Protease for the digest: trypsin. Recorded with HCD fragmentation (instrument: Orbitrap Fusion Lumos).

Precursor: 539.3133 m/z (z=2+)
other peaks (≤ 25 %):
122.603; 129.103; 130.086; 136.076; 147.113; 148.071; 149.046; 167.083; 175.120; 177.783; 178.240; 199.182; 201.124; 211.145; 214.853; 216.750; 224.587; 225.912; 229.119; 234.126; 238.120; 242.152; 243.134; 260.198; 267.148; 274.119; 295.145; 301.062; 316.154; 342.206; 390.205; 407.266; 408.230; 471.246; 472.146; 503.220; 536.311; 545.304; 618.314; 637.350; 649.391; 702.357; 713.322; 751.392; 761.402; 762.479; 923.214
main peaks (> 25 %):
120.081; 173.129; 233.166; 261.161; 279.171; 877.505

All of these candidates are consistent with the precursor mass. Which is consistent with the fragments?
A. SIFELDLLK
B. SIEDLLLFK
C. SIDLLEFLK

Result: C, SIDLLEFLK.

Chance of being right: 99%
Fragment matches: 120.081 [imm F] | 129.103 [y1-H2O] | 130.086 [y1-NH3] | 147.113 [y1] | 173.129 [a2] | 201.124 [b2] | 229.119 [int. ID] | 233.166 [int. FL-CO] | 243.134 [int. LE] | 260.198 [y2] | 261.161 [int. FL] | 316.154 [b3] | 342.206 [int. IDL] | 390.205 [int. LEF] | 407.266 [y3] | 471.246 [int. DLLE] | 536.311 [y4] | 649.391 [y5] | 762.479 [y6] | 877.505 [y7]